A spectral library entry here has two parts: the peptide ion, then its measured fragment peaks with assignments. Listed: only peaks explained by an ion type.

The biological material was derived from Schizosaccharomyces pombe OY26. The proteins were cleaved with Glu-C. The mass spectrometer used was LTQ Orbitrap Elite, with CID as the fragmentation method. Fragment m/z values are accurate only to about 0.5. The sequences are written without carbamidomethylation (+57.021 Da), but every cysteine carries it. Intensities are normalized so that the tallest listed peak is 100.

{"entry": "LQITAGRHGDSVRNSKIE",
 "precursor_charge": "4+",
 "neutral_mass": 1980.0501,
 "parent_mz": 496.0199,
 "ms2": [[225.12,2,"b2-NH3"],[242.14,5,"b2"],[423.30,6,"y7++"],[580.98,100,"y16+++"],[623.66,11,"y17+++"]]}
Estimated probability: 0.99

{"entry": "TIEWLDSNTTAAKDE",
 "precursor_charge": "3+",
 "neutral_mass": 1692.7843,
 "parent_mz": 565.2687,
 "ms2": [[187.07,24,"a2"],[215.04,16,"b2"],[344.12,8,"b3"],[391.19,5,"y3"],[462.16,20,"y4"],[517.15,10,"y10-H2O++"],[526.10,10,"y10++"],[533.25,33,"y5"],[572.24,11,"b10-H2O++"],[607.90,20,"b11-H2O++"],[616.84,11,"b11++"],[634.24,24,"y6"],[643.31,6,"b5"],[652.44,7,"b12++"],[666.75,25,"y12-H2O++"],[675.75,5,"y12++"],[716.49,5,"b13++"],[731.34,100,"y13-H2O++"],[740.33,16,"y13++ or b6-H2O"],[758.40,5,"b6"],[773.94,6,"b14++"],[1033.40,5,"y10-H2O"]]}
Estimated probability: 0.99

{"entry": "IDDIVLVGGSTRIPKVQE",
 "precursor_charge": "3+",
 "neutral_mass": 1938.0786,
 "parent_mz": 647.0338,
 "ms2": [[229.06,3,"b2"],[344.15,14,"b3"],[429.26,5,"a4"],[457.22,4,"b4"],[529.44,5,"y9++"],[556.34,7,"b5"],[557.22,2,"b5 isotope"],[558.09,18,"y10++"],[586.59,51,"y11++"],[600.38,13,"y5"],[601.45,5,"y5 isotope"],[614.11,7,"b12++"],[669.43,4,"b6"],[670.59,11,"b13++"],[692.71,78,"y13++"],[713.49,3,"y6"],[742.23,100,"y14++"],[768.56,5,"b7"],[769.49,3,"b7 isotope"],[798.78,12,"y15++"],[825.54,2,"b8"],[856.41,53,"y16++"],[896.99,14,"b17++"],[913.78,17,"y17++"]]}
Estimated probability: 0.99

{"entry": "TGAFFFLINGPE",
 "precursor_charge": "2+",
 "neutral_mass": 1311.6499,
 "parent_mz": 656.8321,
 "ms2": [[227.06,2,"y2-H2O"],[245.07,20,"y2"],[302.10,17,"y3"],[349.21,3,"a4"],[359.10,5,"b4-H2O"],[377.19,7,"b4"],[398.21,14,"y4-H2O"],[399.17,17,"y4-NH3"],[416.19,57,"y4"],[417.16,2,"y4 isotope"],[496.27,5,"a5"],[506.27,21,"b5-H2O"],[511.25,11,"y5-H2O"],[512.22,13,"y5-NH3"],[524.28,24,"b5"],[529.24,47,"y5"],[530.07,2,"y5 isotope"],[624.43,11,"y6-H2O"],[625.31,19,"y6-NH3"],[626.30,5,"y6-NH3 isotope"],[671.32,23,"b6"],[756.42,4,"a7"],[766.36,26,"b7-H2O"],[771.44,6,"y7-H2O"],[772.39,8,"y7-NH3"],[784.37,46,"b7"],[785.36,3,"b7 isotope"],[789.38,40,"y7"],[790.39,2,"y7 isotope"],[879.54,9,"b8-H2O"],[897.48,100,"b8"],[898.46,6,"b8 isotope"],[918.50,4,"y8-H2O"],[936.52,11,"y8"],[993.55,2,"b9-H2O"],[994.54,4,"b9-NH3"],[1011.55,19,"b9"],[1050.61,2,"b10-H2O"],[1068.52,7,"b10"],[1083.57,2,"y9"]]}
Estimated probability: 0.99

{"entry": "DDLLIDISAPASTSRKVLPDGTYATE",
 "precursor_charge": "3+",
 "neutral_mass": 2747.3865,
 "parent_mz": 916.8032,
 "ms2": [[344.21,9,"b3"],[457.25,7,"b4"],[570.27,4,"b5"],[641.27,3,"y6"],[685.43,5,"b6"],[798.47,6,"b7"],[799.62,2,"b7 isotope"],[853.34,14,"y8"],[854.41,3,"y8 isotope"],[885.42,6,"b8"],[886.60,3,"b8 isotope"],[932.41,15,"y18++"],[948.76,37,"b18++"],[966.46,4,"y9"],[976.33,60,"y19++"],[1032.88,24,"y20++"],[1090.36,100,"y21++"],[1146.94,85,"y22++"]]}
Estimated probability: 0.99